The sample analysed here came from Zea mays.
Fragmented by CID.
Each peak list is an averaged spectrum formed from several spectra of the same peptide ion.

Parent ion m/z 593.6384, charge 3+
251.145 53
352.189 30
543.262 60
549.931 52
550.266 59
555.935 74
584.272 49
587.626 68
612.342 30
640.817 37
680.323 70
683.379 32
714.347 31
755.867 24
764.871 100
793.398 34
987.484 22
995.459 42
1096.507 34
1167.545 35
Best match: IHTFIATSDIHMQHK [high]
Modified residues: none
Elemental formula: C79H123N23O22S
Monoisotopic mass: 1777.8934 Da
Bond coverage: 10 of 14
Stretches of unproven order: S8-D9, M12-K15
Assignments:
251.15	b2
352.19	b3
543.26	y4
555.94	y14^3+
584.27	y10^2+
587.63	prec-H2O^3+
612.34	b5
640.82	y11^2+
680.32	y5
683.38	b6
714.35	y12^2+
755.87	y13-H2O^2+
764.87	y13^2+
793.40	y6
995.46	y8
1096.51	y9
1167.55	y10